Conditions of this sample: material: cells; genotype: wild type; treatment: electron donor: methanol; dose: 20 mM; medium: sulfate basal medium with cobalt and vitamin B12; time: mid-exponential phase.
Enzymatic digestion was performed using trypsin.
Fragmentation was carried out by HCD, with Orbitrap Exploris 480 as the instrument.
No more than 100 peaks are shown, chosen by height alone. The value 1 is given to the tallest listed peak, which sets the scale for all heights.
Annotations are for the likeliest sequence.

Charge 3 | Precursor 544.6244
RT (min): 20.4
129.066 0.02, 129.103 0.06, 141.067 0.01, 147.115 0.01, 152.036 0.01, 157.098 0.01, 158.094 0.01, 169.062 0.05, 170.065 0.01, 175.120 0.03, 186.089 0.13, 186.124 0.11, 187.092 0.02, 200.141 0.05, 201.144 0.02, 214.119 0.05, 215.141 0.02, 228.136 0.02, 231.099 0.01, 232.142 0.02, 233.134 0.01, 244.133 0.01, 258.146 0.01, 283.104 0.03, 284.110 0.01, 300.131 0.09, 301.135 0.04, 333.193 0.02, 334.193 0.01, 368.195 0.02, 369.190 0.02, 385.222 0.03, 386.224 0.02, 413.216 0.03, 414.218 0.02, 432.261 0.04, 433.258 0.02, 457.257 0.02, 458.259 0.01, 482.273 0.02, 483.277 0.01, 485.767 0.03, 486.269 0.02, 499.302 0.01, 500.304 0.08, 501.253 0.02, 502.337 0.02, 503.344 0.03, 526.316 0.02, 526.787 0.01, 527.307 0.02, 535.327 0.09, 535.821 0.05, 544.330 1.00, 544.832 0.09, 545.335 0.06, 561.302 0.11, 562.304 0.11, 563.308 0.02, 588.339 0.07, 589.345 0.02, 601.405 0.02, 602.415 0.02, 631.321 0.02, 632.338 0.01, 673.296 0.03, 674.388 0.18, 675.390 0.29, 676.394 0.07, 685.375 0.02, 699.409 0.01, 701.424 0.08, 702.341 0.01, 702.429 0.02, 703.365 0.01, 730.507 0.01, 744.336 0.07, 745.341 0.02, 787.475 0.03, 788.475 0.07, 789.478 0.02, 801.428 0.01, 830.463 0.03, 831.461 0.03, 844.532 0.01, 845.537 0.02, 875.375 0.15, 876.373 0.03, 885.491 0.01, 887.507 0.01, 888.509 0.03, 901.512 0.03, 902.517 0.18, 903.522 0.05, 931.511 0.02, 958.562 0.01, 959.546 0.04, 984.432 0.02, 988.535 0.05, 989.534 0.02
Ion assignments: 175.120 is y1 +R | 631.321 is y6 | 702.341 is y7 +A | 801.428 is y8 +V | 561.302 is b5 | 632.338 is b6 +A | 703.365 is b7 +A | 158.094 is y1-NH3 | 685.375 is b7-H2O
Best candidate: KSTPFAAQVAAENAAR, 0.90
Mods: none | Calculated mass: 1630.8427 Da | Explained intensity: 5% | Bonds covered: 7 of 15
Probable second peptide in the scan: VGTELGADVVK (2+, m/z 544.31): 157.098 is b2 | 258.146 is b3 | 830.463 is y8 | 931.511 is y9 | 988.535 is y10